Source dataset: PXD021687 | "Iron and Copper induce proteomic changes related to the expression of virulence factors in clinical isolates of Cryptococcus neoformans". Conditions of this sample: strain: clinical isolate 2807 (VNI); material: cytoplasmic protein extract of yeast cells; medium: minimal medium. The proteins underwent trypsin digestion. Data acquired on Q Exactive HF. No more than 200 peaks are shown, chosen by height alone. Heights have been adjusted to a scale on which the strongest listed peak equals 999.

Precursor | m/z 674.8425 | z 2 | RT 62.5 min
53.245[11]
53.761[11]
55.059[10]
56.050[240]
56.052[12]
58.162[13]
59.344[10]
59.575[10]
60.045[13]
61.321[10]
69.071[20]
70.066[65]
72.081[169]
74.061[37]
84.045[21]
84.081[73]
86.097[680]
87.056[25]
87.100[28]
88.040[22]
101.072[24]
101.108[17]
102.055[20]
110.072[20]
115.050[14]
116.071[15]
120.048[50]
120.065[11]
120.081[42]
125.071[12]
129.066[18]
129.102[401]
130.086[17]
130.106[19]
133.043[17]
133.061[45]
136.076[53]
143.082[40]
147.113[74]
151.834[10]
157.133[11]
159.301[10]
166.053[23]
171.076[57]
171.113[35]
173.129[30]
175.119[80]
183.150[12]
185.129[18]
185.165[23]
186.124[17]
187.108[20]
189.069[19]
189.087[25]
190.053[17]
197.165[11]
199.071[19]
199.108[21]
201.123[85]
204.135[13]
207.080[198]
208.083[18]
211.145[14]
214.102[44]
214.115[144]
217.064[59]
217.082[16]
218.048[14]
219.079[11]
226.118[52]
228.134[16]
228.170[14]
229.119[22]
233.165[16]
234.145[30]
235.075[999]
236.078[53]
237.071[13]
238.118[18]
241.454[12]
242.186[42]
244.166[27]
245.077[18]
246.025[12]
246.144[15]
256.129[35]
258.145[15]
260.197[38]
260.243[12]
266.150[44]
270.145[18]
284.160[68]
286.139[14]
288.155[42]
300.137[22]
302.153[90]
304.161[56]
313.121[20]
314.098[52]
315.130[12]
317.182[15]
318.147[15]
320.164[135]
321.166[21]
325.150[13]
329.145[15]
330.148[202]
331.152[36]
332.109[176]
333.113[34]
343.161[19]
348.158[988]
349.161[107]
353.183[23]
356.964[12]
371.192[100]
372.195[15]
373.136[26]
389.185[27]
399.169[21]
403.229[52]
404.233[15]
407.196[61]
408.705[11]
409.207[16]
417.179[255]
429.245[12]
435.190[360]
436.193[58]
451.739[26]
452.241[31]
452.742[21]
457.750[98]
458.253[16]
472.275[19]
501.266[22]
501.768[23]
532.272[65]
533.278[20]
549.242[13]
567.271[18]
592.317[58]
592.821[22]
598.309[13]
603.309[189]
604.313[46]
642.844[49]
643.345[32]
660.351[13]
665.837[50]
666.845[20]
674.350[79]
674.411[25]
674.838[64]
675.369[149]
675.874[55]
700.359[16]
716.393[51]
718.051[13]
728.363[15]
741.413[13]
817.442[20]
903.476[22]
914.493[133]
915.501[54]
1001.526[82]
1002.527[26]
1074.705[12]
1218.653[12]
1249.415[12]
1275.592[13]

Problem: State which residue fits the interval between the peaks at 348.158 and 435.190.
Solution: The gap amounts to 87.032; the matching residue is serine (S) at residue mass 87.032.

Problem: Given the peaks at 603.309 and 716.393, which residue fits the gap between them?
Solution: The interval measures 113.084 and matches leucine or isoleucine (L/I), residue mass 113.084.

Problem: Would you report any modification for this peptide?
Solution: Yes, this peptide carries oxidation on M1.

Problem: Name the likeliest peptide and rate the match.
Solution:
  M(+15.99)SISPTIAEVER [firm]

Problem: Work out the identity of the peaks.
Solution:
60.045  imm. S
70.066  imm. P
72.081  imm. V
74.061  imm. T
84.045  imm. E-H2O
86.097  imm. L/I
87.100  imm. L/I 13C
102.055  imm. E
120.048  a1
157.133  internal IA-CO
171.076  b2-CH4SO
171.113  internal PT-CO
173.129  internal SI-CO
175.119  y1
185.129  internal IA
199.108  internal PT
201.123  internal SI
207.080  a2
208.083  a2 13C
217.064  b2-H2O
229.119  internal EV
235.075  b2
236.078  b2 13C
270.145  internal SIS-H2O
284.160  b3-CH4SO
286.139  internal SPT
288.155  internal SIS
304.161  y2
320.164  a3
321.166  a3 13C
330.148  b3-H2O
331.152  b3-H2O 13C
348.158  b3
349.161  b3 13C
371.192  b4-CH4SO
372.195  b4-CH4SO 13C
403.229  y3
404.233  y3 13C
407.196  a4
417.179  b4-H2O
435.190  b4
436.193  b4 13C
457.750  y8++
458.253  y8++ 13C
501.266  y9++
501.768  y9++ 13C
532.272  y4
533.278  y4 13C
592.317  y11-H2O++
592.821  y11-H2O++ 13C
603.309  y5
604.313  y5 13C
642.844  parent-CH4SO++
643.345  parent-CH4SO++ 13C
665.837  parent-H2O++
674.838  parent++
716.393  y6
728.363  b7-H2O
817.442  y7
914.493  y8
915.501  y8 13C
1001.526  y9
1002.527  y9 13C

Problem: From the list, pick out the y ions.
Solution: y1, y2, y3, y4, y5, y6, y7, y8 and y9.